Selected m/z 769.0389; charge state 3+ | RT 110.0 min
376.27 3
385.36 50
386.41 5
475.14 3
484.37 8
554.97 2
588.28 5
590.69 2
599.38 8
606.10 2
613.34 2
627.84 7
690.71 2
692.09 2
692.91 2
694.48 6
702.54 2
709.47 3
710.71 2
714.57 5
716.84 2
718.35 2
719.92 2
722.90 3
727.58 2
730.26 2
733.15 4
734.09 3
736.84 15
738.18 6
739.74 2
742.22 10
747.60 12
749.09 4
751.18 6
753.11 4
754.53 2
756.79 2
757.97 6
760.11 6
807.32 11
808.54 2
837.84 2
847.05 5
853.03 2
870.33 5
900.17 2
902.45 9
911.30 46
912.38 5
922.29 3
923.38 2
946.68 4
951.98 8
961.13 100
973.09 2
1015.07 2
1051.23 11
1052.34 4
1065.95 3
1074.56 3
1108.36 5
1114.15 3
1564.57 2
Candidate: [TMT6plex]-ESTFLDEGPDDEQEVPLR - 99%
Modified residues: a TMT 6/10/11-plex tag on the N-terminus | Calculated mass: 2304.0960 Da | Precursor error: -0.5 ppm | Explained intensity: 65% | Backbone bonds with an ion: 10 of 17 | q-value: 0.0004 | Source protein: Microtubule-associated protein 1A (MAP1A, P78559) | Precursor neutral mass: 2304.095 Da
Assigned peaks: y3 385.36, y4 484.37, y5 613.34, y7 870.33, y10^2 599.38, y11^2 627.84, b5 807.32, b6 922.29, b7 1051.23, b8 1108.36, b12 1564.57, b13^2 847.05, b14^2 911.30, b15^2 961.13, b17^2 1065.95, b13-H2O^2 837.84, b14-H2O^2 902.45, b15-H2O^2 951.98, y3 isotope 386.41, b6 isotope 923.38, b7 isotope 1052.34

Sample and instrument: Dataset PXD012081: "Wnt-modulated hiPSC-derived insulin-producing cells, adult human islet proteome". Source organism: Homo sapiens. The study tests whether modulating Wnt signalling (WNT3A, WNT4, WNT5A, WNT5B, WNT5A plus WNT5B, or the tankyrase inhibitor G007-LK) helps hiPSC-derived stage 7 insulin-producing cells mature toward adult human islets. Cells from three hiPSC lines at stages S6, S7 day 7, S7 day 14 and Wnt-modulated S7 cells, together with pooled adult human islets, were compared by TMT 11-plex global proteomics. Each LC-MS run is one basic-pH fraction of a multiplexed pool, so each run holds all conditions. Sample conditions: run type: fraction series; material: hiPSC-derived pancreatic endocrine cells and adult pancreatic islets (mixed in TMT pool); extract: basic pH reversed-phase peptide fraction. Enzymatic digestion was performed using trypsin. Data were collected with CID fragmentation on Orbitrap Fusion. Expect fragment mass errors of up to 0.5 m/z.